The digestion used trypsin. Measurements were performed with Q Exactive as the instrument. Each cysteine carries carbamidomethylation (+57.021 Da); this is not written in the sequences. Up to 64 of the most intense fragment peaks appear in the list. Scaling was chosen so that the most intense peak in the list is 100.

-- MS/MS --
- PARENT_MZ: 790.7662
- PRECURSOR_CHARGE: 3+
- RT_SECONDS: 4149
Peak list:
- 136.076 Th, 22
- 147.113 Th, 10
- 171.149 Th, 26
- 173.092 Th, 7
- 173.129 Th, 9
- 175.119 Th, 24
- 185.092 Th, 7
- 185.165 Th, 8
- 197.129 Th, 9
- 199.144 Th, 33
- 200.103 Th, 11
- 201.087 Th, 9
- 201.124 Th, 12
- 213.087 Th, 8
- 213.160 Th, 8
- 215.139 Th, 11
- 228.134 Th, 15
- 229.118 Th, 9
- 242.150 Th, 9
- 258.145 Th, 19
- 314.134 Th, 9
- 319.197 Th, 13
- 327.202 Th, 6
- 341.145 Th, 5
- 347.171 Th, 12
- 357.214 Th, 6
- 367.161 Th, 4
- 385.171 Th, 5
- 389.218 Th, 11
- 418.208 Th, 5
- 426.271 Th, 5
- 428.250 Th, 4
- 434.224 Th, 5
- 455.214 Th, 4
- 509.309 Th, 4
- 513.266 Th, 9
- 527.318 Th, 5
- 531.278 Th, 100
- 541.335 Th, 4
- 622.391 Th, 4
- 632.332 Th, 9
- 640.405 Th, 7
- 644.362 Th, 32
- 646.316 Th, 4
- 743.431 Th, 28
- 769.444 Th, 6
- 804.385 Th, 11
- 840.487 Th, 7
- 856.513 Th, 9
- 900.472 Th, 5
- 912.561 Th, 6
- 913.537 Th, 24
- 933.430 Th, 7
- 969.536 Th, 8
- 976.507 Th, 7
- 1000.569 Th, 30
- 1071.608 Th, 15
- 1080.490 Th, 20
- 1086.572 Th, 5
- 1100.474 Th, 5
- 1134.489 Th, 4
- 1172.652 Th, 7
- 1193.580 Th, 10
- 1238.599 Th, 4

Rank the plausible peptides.
IVVQTVEAEQTTASGLVIPDTAK, 0.99

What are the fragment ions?
531.278 [y5]; 199.144 [VV internal]; 644.362 [y6]; 1000.569 [y10]; 743.431 [y7]; 171.149 [VV-CO internal]; 913.537 [y9]; 258.145 [SGL internal]; 1071.608 [y11]; 228.134 [VQ internal]; 319.197 [y3]; 201.124 [y2-NH3]; 147.113 [y1]; 314.134 [PDT internal]; 513.266 [y5-H2O]; 856.513 [y8]; 201.087 [EA internal]; 229.118 [VE internal]; 213.160 [b2]; 185.165 [a2]; 213.087 [PD internal]; 969.536 [b9]; 640.405 [b6]; 840.487 [b8]; 173.092 [TA internal]; 185.092 [PD-CO internal]; 1172.652 [y12]; 769.444 [b7]; 357.214 [SGLV internal]; 327.202 [VVQ internal]; 385.171 [PDTA internal]; 434.224 [y4]; 541.335 [b5]; 428.250 [VVQT internal]; 622.391 [b6-H2O]

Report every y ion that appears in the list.
y1, y3, y4, y5, y6, y7, y8, y9, y10, y11 and y12.

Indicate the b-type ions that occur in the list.
b2, b5, b6, b7, b8 and b9.